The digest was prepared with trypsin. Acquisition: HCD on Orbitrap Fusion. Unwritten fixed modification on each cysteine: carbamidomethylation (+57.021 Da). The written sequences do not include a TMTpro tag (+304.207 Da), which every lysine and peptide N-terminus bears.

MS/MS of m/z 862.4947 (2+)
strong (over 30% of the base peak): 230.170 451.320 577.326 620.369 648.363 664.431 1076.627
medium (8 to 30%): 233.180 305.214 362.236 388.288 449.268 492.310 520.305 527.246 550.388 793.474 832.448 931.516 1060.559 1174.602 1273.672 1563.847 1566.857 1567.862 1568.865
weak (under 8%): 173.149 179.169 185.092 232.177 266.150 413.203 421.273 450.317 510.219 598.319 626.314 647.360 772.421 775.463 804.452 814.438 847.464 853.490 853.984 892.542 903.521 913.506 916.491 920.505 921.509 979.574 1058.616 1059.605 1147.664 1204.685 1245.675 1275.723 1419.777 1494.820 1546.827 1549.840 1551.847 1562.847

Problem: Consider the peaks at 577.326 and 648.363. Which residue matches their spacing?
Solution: The peaks are 71.037 apart, matching alanine (A) with residue mass 71.037.

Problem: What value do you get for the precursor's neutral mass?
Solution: Subtract 1.00728 from the m/z and multiply the result by 2: 1722.975 Da.

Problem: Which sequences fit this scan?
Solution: GSAGAPSVENVK
Posterior probability: 0.99
Also possible: n/a

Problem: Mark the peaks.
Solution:
| m/z | ion |
|---|---|
| 648.363 | b5 |
| 451.320 | y1 |
| 577.326 | b4 |
| 1076.627 | y7 |
| 620.369 | a5 |
| 664.431 | y3 |
| 520.305 | b3 |
| 449.268 | b2 |
| 305.214 | whole tag |
| 550.388 | y2 |
| 793.474 | y4 |
| 362.236 | b1 |
| 1174.602 | b10 |
| 832.448 | b7 |
| 1060.559 | b9 |
| 1273.672 | b11 |
| 931.516 | b8 |
| 492.310 | a3 |
| 527.246 | internal PSVEN |
| 413.203 | internal PSVE |
| 626.314 | internal PSVENV |
| 421.273 | a2 |
| 892.542 | y5 |
| 1204.685 | y9 |
| 913.506 | b8-H2O |
| 903.521 | a8 |
| 853.984 | precursor-NH3 2+ |
| 814.438 | b7-H2O |
| 979.574 | y6 |
| 853.490 | precursor-H2O 2+ |
| 775.463 | y4-H2O |
| 804.452 | a7 |
| 1058.616 | y7-H2O |
| 185.092 | internal PS |
| 1245.675 | a11 |
| 1275.723 | y10 |
| 1147.664 | y8 |
| 1059.605 | y7-NH3 |

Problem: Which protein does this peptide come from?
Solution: Protein phosphatase 1A (Ppm1a, P20650), residues 87 to 98.

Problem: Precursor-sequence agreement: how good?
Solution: The calculated value is m/z 862.4953, and the resulting error is -0.8 ppm.

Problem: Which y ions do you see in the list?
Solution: y1, y2, y3, y4, y5, y6, y7, y8, y9 and y10.